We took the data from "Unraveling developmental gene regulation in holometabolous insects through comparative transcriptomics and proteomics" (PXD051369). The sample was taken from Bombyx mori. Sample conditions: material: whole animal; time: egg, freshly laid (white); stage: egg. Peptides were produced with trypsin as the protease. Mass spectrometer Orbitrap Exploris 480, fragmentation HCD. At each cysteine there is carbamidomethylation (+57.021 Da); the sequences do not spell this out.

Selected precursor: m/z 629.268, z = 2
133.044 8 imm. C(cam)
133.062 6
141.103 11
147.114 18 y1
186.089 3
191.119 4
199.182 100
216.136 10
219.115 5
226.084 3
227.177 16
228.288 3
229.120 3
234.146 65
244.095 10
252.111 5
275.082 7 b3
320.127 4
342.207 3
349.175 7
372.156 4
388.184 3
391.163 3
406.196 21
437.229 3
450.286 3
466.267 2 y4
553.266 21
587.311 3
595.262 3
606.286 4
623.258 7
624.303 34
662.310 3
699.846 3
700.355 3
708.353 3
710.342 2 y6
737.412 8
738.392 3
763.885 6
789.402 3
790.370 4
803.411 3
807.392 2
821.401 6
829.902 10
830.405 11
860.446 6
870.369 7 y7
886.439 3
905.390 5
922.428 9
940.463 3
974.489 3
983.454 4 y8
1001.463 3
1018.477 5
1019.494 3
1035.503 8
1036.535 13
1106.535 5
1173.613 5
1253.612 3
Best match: GGCLCEDGYVK [fairly confident]
Calculated mass: 1256.5166 Da; Share of listed intensity explained: 9%; Bond coverage: 5 of 10; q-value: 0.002; Source protein: Zonadhesin-like (A0A8R2R4Q9); Residues: 3502-3512; Organism: Bombyx mori; Residues the ladder does not order: G1-C3, E6-D7, G8-V10